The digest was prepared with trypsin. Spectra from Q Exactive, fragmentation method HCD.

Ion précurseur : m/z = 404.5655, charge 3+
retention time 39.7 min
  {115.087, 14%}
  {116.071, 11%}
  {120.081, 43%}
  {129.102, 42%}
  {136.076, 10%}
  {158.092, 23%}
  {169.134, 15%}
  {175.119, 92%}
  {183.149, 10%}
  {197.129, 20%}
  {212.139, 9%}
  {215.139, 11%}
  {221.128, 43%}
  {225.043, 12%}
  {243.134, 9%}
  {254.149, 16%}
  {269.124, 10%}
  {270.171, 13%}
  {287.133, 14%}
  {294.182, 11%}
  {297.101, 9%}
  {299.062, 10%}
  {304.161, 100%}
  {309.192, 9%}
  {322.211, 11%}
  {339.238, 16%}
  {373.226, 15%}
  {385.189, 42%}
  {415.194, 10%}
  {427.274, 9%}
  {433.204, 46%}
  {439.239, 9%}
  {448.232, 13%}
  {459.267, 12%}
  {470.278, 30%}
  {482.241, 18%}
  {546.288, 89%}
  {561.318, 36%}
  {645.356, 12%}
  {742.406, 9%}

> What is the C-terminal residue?
Arginine (R)

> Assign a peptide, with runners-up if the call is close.
LKMPPVLEER 98%

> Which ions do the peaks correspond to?
304.161,y2
175.119,y1
546.288,y4
433.204,y3
470.278,b4
158.092,y1-NH3
197.129,internal PV
169.134,internal PV-CO
373.226,b3
287.133,y2-NH3
645.356,y5
215.139,internal LE-CO
294.182,internal PPV
415.194,y3-H2O
243.134,internal LE
742.406,y6

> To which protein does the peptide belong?
Small ribosomal subunit protein mS22 (MRPS22, P82650), residues 126 to 135.

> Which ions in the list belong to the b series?
b3 and b4.

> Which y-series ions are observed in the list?
y1, y2, y3, y4, y5 and y6.

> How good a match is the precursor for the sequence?
The theoretical m/z is 404.5654, which gives an error of +0.2 ppm.